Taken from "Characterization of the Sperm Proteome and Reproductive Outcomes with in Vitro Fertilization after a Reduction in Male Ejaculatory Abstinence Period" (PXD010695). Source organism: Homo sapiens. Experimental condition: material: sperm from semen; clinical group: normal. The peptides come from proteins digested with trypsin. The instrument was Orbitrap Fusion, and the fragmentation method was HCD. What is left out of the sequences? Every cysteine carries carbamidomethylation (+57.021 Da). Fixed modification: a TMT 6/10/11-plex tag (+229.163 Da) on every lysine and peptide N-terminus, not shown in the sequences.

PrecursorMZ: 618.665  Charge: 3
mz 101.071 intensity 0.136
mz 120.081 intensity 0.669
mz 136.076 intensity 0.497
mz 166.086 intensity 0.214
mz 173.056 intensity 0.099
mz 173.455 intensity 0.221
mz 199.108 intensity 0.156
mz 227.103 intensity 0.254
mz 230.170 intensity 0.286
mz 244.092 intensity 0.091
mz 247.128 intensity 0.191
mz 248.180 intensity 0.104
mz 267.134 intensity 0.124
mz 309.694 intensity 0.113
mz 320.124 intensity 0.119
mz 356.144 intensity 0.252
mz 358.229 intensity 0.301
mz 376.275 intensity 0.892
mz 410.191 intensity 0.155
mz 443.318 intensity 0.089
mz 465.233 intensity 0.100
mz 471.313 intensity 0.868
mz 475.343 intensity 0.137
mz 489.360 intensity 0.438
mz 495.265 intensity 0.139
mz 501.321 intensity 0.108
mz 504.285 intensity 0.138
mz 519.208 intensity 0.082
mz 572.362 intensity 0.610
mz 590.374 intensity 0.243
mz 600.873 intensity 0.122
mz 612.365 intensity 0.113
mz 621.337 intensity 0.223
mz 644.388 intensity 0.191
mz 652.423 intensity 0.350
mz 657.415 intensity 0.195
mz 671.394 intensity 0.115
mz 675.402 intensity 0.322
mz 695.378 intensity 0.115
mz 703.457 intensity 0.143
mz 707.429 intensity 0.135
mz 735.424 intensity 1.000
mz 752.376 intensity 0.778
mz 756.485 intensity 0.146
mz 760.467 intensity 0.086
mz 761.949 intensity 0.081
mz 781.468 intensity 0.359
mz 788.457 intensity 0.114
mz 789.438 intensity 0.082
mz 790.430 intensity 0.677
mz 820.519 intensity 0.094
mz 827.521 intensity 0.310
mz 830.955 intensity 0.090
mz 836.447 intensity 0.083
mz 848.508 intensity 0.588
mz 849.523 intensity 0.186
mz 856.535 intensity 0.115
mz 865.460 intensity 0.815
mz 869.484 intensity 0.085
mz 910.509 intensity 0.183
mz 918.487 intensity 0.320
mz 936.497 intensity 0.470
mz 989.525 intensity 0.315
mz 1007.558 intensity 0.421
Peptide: QIFGDQALMRPTTF (confidence 99%)
Modifications: only the fixed ones
Molecular formula: C81[13C]4H133N20[15N]O23S
Source protein: Regulator of MON1-CCZ1 complex (RMC1, Q96DM3)
Location: 644-657
Taxon: Homo sapiens
Precursor neutral mass: 1852.973 Da
Fragment assignments: y1 = 166.086; y2 = 267.134; y4 = 465.233; y5 = 621.337; y6 = 752.376; y7 = 865.460; y8 = 936.497; b1 = 358.229; b2 = 471.313; b4 = 675.402; b5 = 790.430; b6 = 918.487; b7 = 989.525; b10++ = 695.378; b13-NH3++ = 836.447; a2 = 443.318; internal-FGD = 320.124; immonium Q = 101.071; immonium F = 120.081; tag ion = 230.170